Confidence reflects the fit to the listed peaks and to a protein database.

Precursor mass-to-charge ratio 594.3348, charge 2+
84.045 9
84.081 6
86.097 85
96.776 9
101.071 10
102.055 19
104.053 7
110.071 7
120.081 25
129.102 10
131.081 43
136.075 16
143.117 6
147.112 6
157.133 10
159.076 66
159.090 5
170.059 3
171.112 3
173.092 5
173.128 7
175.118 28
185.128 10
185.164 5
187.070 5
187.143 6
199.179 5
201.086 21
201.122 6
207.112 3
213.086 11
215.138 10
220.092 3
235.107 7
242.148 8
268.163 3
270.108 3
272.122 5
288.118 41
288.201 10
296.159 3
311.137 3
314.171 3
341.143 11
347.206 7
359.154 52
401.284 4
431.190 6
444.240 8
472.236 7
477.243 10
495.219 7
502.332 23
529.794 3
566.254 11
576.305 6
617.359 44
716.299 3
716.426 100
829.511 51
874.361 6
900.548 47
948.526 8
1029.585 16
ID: SAEAIVDTILR
Posterior probability: 0.99
Mass error: -0.6 ppm | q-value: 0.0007 | Peptide ends: one end was not made by the enzyme
Annotated peaks: {"175.118": "y1", "288.201": "y2", "401.284": "y3", "502.332": "y4", "617.359": "y5", "716.426": "y6", "829.511": "y7", "900.548": "y8", "1029.585": "y9", "159.076": "b2", "288.118": "b3", "359.154": "b4", "472.236": "b5", "270.108": "b3-H2O", "341.143": "b4-H2O", "131.081": "a2", "444.240": "a5", "157.133": "int. AI-CO", "173.092": "int. AE-CO", "185.128": "int. AI", "187.143": "int. TI-CO", "201.086": "int. AE", "215.138": "int. TI", "272.122": "int. AEA", "296.159": "int. EAI-H2O", "314.171": "int. EAI", "84.045": "E-H2O immonium", "86.097": "L/I immonium", "102.055": "E immonium"}

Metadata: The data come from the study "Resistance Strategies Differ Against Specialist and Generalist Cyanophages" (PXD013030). Enzyme used for proteolysis: trypsin. Spectra from Q Exactive, fragmentation method HCD.